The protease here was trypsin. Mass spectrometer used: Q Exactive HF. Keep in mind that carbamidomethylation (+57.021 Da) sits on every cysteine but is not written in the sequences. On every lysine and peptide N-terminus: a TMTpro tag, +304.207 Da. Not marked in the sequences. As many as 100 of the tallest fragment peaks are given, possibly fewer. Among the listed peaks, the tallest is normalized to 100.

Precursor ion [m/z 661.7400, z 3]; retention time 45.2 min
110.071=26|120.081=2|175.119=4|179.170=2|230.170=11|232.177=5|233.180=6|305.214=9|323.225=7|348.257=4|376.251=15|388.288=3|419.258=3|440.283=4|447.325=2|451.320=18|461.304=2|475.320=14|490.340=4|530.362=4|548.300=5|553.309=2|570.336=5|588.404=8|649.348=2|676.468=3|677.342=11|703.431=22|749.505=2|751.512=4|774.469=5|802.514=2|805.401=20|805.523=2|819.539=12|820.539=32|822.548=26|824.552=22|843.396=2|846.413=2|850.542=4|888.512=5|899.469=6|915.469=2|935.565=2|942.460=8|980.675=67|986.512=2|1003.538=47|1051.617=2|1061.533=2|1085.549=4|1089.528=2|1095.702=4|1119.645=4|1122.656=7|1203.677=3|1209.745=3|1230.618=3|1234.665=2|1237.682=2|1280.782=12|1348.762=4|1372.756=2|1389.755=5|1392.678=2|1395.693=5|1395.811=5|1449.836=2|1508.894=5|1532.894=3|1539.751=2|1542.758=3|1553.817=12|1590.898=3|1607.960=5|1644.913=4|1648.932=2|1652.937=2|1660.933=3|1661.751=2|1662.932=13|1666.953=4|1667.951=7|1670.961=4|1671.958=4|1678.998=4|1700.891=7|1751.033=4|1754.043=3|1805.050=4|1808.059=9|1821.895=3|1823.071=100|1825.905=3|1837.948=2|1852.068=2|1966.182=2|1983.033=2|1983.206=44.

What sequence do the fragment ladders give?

For precursor m/z 661.7400 and charge 3+: neutral mass 1982.198 Da.

y ions: C-terminus first, starting mass water plus a proton (19.018):
y1 451.320: +432.302 = K(+304.21)
y3 980.675: +529.355 = a gap, perhaps K(+304.21) + P
y4 1095.702: +115.027 = D
y5 1209.745: +114.043 = N
y6 1280.782: +71.037 = A
y7 1395.811: +115.029 = D
y8 1508.894: +113.083 = L/I
y9 1607.960: +99.066 = V
Gap from the last y ion to MH+: 375.25 = A with the terminal +304.21

From a start of one proton (1.007), the b ions read from the N-terminal end:
b1 376.251: +375.244 = A with the terminal +304.21
b2 475.320: +99.069 = V
b3 588.404: +113.084 = L/I
b4 703.431: +115.027 = D
b5 774.469: +71.038 = A
b6 888.512: +114.043 = N
b7 1003.538: +115.026 = D
b9 1532.894: +529.356 = a gap, perhaps K(+304.21) + P
What is left from the last b ion to MH+ less water: 432.30 = K(+304.21)

Reading, N- to C-terminus: AVLDAND[gap 529.356]K (unresolved stretches are given as masses). Any L could be I.

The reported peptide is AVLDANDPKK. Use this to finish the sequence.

PK[+304.2071] accounts for the 529.356 gap (calc. 529.355).
Total: 1982.198 Da calculated, 1982.198 Da from the precursor.

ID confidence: high, 99%
Peak annotations: 980.68: y3, 1003.54: b7, 1983.21: parent, 703.43: b4, 451.32: y1, 376.25: b1, 475.32: b2, 1280.78: y6, 305.21: cleaved tag, 588.40: b3, 888.51: b6, 1508.89: y8, 774.47: b5, 1607.96: y9, 1395.81: y7, 348.26: a1, 1095.70: y4, 1532.89: b9, 1209.75: y5, 447.33: a2, 986.51: b7-NH3